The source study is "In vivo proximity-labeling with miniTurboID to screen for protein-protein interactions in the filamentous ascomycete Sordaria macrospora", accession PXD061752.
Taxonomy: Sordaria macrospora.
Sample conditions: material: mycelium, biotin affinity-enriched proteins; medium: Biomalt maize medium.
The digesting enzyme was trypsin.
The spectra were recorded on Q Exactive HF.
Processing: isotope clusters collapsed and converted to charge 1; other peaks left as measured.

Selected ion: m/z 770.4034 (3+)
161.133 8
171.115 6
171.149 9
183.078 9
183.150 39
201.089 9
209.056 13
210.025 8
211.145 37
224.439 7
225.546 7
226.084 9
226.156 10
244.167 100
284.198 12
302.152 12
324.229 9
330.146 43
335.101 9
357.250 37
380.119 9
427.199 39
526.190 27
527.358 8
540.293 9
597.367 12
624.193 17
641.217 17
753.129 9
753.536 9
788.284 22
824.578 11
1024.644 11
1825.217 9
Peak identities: 171.115 is internal-VA | 183.078 is internal-AE-H2O | 183.150 is internal-LP-CO | 201.089 is internal-AE | 209.056 is b2-NH3 | 211.145 is internal-LP | 226.084 is b2 | 226.156 is y2-H2O | 244.167 is y2 | 284.198 is internal-LAV | 357.250 is y3 | 380.119 is b4-NH3 | 526.190 is b5 | 527.358 is y5 | 624.193 is b6-NH3 | 641.217 is b6 | 788.284 is b7 | 1024.644 is y10
Best candidate: [Gln->pyro-Glu]-QNGNEDFLADVVAEAILAVLPK, good
Molecular formula: C104H165N25O34 | Mass error: -2.9 ppm | Source protein: T-complex protein 1 subunit theta (SMACR_01988, A0A8S8ZQT0) | Taxon: Sordaria macrospora | Measured neutral mass: 2308.188 Da